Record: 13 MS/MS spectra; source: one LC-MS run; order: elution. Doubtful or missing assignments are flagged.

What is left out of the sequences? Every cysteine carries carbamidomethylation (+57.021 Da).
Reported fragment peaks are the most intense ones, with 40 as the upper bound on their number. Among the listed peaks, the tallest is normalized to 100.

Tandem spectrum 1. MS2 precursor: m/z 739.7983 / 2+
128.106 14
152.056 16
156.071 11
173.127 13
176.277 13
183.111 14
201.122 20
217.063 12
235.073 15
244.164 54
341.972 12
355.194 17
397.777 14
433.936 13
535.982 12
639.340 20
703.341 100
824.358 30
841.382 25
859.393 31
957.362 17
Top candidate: VTSSM(+15.99)SS(+79.97)PSM(+15.99)QPK
Match confidence: 70%
Also possible: VTSSM(+15.99)S(+79.97)SPSM(+15.99)QPK (15%); anything else (15%)
Too few site-determining ions to place the modification firmly.
Protein's organism: Homo sapiens
Neutral mass: 1477.582 Da
Peaks accounted for (top candidate):
  173.127 a(2)
  183.111 b(2)-H2O
  201.122 b(2)
  217.063 internal SM(+15.99)-H2O
  235.073 internal SM(+15.99)
  244.164 y(2)
  355.194 y(3)-NH3
  703.341 y(6)
  859.393 y(8)-H3PO4
  957.362 y(8)

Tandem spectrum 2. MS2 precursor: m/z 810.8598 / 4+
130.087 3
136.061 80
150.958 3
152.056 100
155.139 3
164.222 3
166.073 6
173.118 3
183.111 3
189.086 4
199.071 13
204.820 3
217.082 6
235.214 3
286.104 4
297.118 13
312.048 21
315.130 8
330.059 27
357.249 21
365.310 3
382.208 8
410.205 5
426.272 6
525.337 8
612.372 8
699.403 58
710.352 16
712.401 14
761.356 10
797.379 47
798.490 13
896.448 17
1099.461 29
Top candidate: EANLQQNEEKNHSDSSTSESEVSSVS(+79.97)PLK
Match confidence: 90%
Also possible: none
Matched intensity: 46%
Protein's organism: Homo sapiens
Neutral mass: 3239.410 Da
Order taken from the database: E1-N3, L4-E21, S24-S26, P27-K29
Peaks accounted for:
  130.087 y(1)-NH3
  189.086 internal ST
  199.071 internal SE-H2O
  217.082 internal SE
  297.118 b(3)-H2O
  315.130 b(3)
  357.249 y(3)
  410.205 b(4)-H2O
  426.272 y(4)-H3PO4
  525.337 y(5)-H3PO4
  612.372 y(6)-H3PO4
  699.403 y(7)-H3PO4
  710.352 y(6)
  797.379 y(7)
  896.448 y(8)
  1099.461 b(20)-H2O^2

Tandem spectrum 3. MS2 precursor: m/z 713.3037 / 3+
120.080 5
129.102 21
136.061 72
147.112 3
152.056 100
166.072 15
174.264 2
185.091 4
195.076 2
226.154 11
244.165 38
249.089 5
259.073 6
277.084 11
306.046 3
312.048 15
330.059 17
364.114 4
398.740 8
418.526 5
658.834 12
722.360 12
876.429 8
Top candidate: M(+15.99)ESSFGS(+79.97)PSKQESSESLPK
Match confidence: 65%
Also possible: M(+15.99)ESS(+79.97)FGSPSKQESSESLPK (20%); anything else (15%)
Too few site-determining ions to place the modification firmly.
Protein's organism: Homo sapiens
Neutral mass: 2136.889 Da
Peaks accounted for (top candidate):
  120.080 imm(F)
  129.102 y(1)-H2O
  147.112 y(1)
  226.154 y(2)-H2O
  244.165 y(2)
  249.089 a(2)
  259.073 b(2)-H2O
  277.084 b(2)
  364.114 b(3)
  658.834 y(12)^2
  876.429 y(8)

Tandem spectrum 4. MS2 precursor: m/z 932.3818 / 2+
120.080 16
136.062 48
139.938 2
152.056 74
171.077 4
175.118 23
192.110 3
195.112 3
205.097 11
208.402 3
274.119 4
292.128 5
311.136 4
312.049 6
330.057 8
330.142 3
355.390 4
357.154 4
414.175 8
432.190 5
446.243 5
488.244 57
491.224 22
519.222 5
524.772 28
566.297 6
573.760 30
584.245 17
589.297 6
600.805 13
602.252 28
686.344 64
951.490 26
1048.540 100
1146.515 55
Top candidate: FGST(+79.97)GSTPPVS(+79.97)PTPSER
Match confidence: 45%
Also possible: FGSTGS(+79.97)TPPVS(+79.97)PTPSER (25%); FGSTGST(+79.97)PPVS(+79.97)PTPSER (20%); FGS(+79.97)TGSTPPVS(+79.97)PTPSER (5%)
Too few site-determining ions to place the modification firmly.
Protein's organism: Homo sapiens
Neutral mass: 1862.749 Da
Peaks accounted for (top candidate):
  120.080 imm(F)
  175.118 y(1)
  195.112 internal PP
  205.097 b(2)
  274.119 b(3)-H2O
  292.128 b(3)
  432.190 b(5)-H3PO4
  488.244 y(4)
  519.222 b(6)-H3PO4
  524.772 y(10)-H3PO4^2
  573.760 y(10)^2
  589.297 y(5)
  686.344 y(6)
  951.490 y(9)-H3PO4
  1048.540 y(10)-H3PO4
  1146.515 y(10)

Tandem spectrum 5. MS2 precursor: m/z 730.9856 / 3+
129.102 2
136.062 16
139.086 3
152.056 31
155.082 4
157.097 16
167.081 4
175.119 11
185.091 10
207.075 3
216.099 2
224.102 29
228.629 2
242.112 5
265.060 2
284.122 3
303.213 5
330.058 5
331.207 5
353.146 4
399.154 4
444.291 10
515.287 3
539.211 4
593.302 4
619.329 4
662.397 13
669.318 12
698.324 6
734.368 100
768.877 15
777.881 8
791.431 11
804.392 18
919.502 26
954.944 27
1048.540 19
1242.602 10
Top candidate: SPGEDAS(+79.97)PGAGHEQEAFLGVR
Match confidence: 95%
Also possible: none
Matched intensity: 76%
Protein's organism: Homo sapiens
Neutral mass: 2189.935 Da
Order taken from the database: S1-P2, E4-S7, P8-G11, A16-F17, G19-V20
Peaks accounted for:
  155.082 internal PG
  157.097 a(2)
  167.081 b(2)-H2O
  175.119 y(1)
  185.091 b(2)
  224.102 b(3)-H2O
  242.112 b(3)
  265.060 internal S(+79.97)P
  284.122 internal PGE
  331.207 y(3)
  353.146 b(4)-H2O
  444.291 y(4)
  539.211 b(6)-H2O
  593.302 y(10)^2
  662.397 y(6)
  698.324 parent-H3PO4^3
  734.368 y(14)^2
  768.877 y(15)-H3PO4^2
  791.431 y(7)
  804.392 y(16)-H3PO4^2
  919.502 y(8)
  954.944 y(19)-H3PO4^2
  1048.540 y(9)

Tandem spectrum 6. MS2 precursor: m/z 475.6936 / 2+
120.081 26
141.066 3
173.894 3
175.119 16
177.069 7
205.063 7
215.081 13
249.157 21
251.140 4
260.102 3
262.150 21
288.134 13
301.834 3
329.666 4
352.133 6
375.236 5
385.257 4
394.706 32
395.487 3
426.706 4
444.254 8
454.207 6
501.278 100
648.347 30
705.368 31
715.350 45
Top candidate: M(+15.99)GFGS(+79.97)ISR
Match confidence: 99%
Also possible: none
Matched intensity: 67%
Protein's organism: Homo sapiens
Neutral mass: 949.373 Da
Order taken from the database: M1-G2, G4-S5
Peaks accounted for:
  120.081 imm(F)
  141.066 b(2)-CH4SO
  175.119 y(1)
  177.069 a(2)
  205.063 b(2)
  251.140 y(5)-H3PO4^2
  262.150 y(2)
  288.134 b(3)-CH4SO
  352.133 b(3)
  375.236 y(3)
  426.706 parent-H3PO4^2
  444.254 y(4)-H3PO4
  501.278 y(5)-H3PO4
  648.347 y(6)-H3PO4
  705.368 y(7)-H3PO4

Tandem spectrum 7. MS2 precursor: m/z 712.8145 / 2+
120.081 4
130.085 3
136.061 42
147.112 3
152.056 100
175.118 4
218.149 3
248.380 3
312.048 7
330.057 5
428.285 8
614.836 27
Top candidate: S(+79.97)PSDLHIS(+79.97)PLAK
Match confidence: 75%
Also possible: SPS(+79.97)DLHIS(+79.97)PLAK (5%); S(+79.97)PS(+79.97)DLHISPLAK (5%)
Too few site-determining ions to place the modification firmly.
Protein's organism: Homo sapiens
Neutral mass: 1423.614 Da
Peaks accounted for (top candidate):
  130.085 y(1)-NH3
  147.112 y(1)
  218.149 y(2)
  428.285 y(4)

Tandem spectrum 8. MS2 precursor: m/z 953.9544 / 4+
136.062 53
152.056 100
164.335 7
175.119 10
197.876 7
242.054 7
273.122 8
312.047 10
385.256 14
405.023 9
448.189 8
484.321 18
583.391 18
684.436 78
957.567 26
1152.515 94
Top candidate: NTAAEEHVAQGDATLEHSTNLDSS(+79.97)PSLSSVTVVPLR
Match confidence: 30%
Also possible: NTAAEEHVAQGDATLEHSTNLDSSPS(+79.97)LSSVTVVPLR (10%); NTAAEEHVAQGDATLEHSTNLDS(+79.97)SPSLSSVTVVPLR (5%); NTAAEEHVAQGDATLEHS(+79.97)TNLDSSPSLSSVTVVPLR (5%); anything else (50%)
Too few site-determining ions to place the modification firmly.
Neutral mass: 3811.788 Da
Peaks accounted for (top candidate):
  175.119 y(1)
  385.256 y(3)
  484.321 y(4)
  583.391 y(5)
  684.436 y(6)
  957.567 y(9)

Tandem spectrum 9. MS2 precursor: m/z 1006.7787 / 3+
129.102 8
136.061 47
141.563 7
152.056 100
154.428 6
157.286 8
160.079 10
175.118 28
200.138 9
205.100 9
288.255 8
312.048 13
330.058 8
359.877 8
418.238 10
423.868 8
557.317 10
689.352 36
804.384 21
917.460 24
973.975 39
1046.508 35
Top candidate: MTNNEDSLS(+79.97)PTSSTLSNLELDAAEKDR
Match confidence: 55%
Also possible: MTNNEDS(+79.97)LSPTSSTLSNLELDAAEKDR (20%); MT(+79.97)NNEDSLSPTSSTLSNLELDAAEKDR (10%); anything else (15%)
Too few site-determining ions to place the modification firmly.
Protein's organism: Homo sapiens
Neutral mass: 3017.314 Da
Peaks accounted for (top candidate):
  175.118 y(1)
  205.100 a(2)
  418.238 y(3)
  689.352 y(6)
  804.384 y(7)
  917.460 y(8)
  973.975 y(18)^2
  1046.508 y(9)

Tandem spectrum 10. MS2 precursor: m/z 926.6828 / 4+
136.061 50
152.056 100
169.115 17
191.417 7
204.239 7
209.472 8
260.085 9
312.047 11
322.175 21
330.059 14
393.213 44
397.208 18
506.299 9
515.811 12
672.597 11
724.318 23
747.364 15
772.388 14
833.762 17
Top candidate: (-17.03)-QLPALDGSLMGPES(+79.97)PPAQEEEAPVS(+79.97)PHKKPAPQK
Match confidence: 40%
Also possible: (-17.03)-QLPALDGS(+79.97)LMGPESPPAQEEEAPVS(+79.97)PHKKPAPQK (15%); (-17.03)-QLPALDGS(+79.97)LMGPES(+79.97)PPAQEEEAPVSPHKKPAPQK (5%); anything else (40%)
Too few site-determining ions to place the modification firmly.
Neutral mass: 3702.702 Da
Peaks accounted for (top candidate):
  260.085 internal DGS
  322.175 b(3)
  393.213 b(4)
  397.208 internal PALD
  506.299 b(5)
  515.811 y(9)^2
  747.364 b(8)-H2O

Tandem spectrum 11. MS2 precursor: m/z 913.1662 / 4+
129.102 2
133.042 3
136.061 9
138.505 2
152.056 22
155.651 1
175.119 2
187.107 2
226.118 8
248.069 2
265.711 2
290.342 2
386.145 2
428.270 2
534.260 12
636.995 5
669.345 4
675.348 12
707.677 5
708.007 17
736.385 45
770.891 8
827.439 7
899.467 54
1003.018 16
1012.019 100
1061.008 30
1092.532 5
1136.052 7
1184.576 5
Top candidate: KPWTS(+79.97)LSSESVSCPQGSLS(+79.97)PATSLMQVSERPR
Match confidence: 20%
Also possible: KPWTSLS(+79.97)SESVSCPQGSLS(+79.97)PATSLMQVSERPR (15%); KPWTSLSS(+79.97)ESVSCPQGSLS(+79.97)PATSLMQVSERPR (15%); KPWT(+79.97)SLSSESVSCPQGSLS(+79.97)PATSLMQVSERPR (15%); anything else (35%)
Too few site-determining ions to place the modification firmly.
Neutral mass: 3648.636 Da
Peaks accounted for (top candidate):
  133.042 imm(C(cam))
  175.119 y(1)
  187.107 internal SV
  226.118 internal PQ
  248.069 internal SC
  386.145 internal CPQ
  428.270 y(3)
  707.677 y(19)^3
  736.385 y(13)^2
  770.891 y(14)-H3PO4^2
  827.439 y(15)-H3PO4^2
  899.467 y(17)-H3PO4^2
  1012.019 y(19)-H3PO4^2
  1061.008 y(19)^2
  1184.576 b(11)-H3PO4

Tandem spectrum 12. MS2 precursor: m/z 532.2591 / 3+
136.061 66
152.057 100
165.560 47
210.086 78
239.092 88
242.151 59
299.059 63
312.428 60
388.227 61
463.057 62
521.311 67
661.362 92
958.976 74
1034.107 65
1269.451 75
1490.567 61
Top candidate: LQLS(+79.97)PWESSVVNR
Match confidence: 90%
Also possible: none
Matched intensity: 25%
Protein's organism: Homo sapiens
Neutral mass: 1593.755 Da
Order taken from the database: L1-Q2, L3-E7, S8-V10, V11-R13
Peaks accounted for:
  242.151 b(2)
  388.227 y(3)
  521.311 b(5)-H3PO4
  661.362 y(6)

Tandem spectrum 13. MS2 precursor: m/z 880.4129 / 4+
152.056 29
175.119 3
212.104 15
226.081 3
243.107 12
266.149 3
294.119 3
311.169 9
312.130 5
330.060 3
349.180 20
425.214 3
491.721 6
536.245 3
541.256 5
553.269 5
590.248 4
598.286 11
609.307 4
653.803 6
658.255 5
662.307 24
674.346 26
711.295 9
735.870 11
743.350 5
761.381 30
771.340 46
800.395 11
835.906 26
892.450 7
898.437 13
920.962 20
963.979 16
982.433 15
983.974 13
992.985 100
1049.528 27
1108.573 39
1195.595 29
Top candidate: SSHYGGS(+79.97)LPNVNQIGSGLAEFQSPLHSPLDSSR
Match confidence: 95%
Also possible: none
Matched intensity: 89%
Protein's organism: Homo sapiens
Neutral mass: 3517.622 Da
Order taken from the database: S1-H3, Y4-V11, N12-Q13, G15-S16, F21-Q22, P24-L25, P28-D30
Peaks accounted for:
  175.119 y(1)
  212.104 internal PN
  243.107 internal NQ
  294.119 b(3)-H2O
  311.169 internal PNV
  312.130 b(3)
  349.180 y(3)
  425.214 internal PNVN
  491.721 b(10)-H3PO4^2
  541.256 b(11)-H3PO4^2
  553.269 internal PNVNQ
  590.248 b(11)^2
  598.286 b(12)-H3PO4^2
  658.255 b(7)-H3PO4
  662.307 b(13)-H3PO4^2
  674.346 y(6)
  711.295 b(13)^2
  735.870 y(13)^2
  761.381 y(7)
  771.340 b(8)-H3PO4
  800.395 y(14)^2
  835.906 y(15)^2
  892.450 y(16)^2
  898.437 y(8)
  920.962 y(17)^2
  982.433 b(10)-H3PO4
  983.974 y(19)-H2O^2
  992.985 y(19)^2
  1049.528 y(20)^2
  1108.573 y(10)
  1195.595 y(11)

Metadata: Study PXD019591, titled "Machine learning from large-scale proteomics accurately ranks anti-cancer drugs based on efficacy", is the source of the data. Sample from Homo sapiens. Recorded for this sample: material: cancer cell line. Enzymatic digestion was performed using trypsin. Analysis was carried out on Q Exactive Plus.